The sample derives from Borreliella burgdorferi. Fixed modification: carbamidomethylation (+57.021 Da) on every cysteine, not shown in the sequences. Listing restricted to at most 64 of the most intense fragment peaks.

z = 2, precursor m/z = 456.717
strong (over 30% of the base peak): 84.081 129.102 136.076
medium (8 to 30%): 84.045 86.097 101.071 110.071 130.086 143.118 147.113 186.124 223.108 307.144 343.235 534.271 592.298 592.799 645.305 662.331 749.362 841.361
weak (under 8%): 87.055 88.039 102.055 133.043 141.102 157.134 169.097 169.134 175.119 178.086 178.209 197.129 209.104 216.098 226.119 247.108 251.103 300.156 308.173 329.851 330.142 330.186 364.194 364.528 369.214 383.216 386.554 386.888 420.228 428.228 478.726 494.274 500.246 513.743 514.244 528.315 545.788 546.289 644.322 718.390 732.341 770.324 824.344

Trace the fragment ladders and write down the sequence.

The neutral mass is 911.419 Da for the 2+ precursor at m/z 456.717.

y series, reading in from the C-terminus, initial value water plus a proton (19.018):
y1 147.113: +128.095 = K
y2 307.144: +160.031 = C(+57.02)
y3 420.228: +113.084 = L/I
y4 534.271: +114.043 = N
y5 662.331: +128.060 = Q
y6 749.362: +87.031 = S
Step from the last y ion to MH+: 163.06 = Y

Record: peptide YSQNICK, matched; mass 911.417 Da, calculated. These steps cannot tell L from I.

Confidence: almost certain
Peak identities:
129.10 → y1-H2O
136.08 → immonium Y
84.08 → immonium K-NH3
86.10 → immonium L/I
749.36 → y6
147.11 → y1
130.09 → y1-NH3
307.14 → y2
223.11 → a2
645.31 → y5-NH3
534.27 → y4
84.05 → immonium Q-NH3
662.33 → y5
101.07 → immonium Q
420.23 → y3
330.14 → internal SQN
251.10 → b2
87.06 → immonium N
732.34 → y6-NH3
133.04 → immonium C(cam)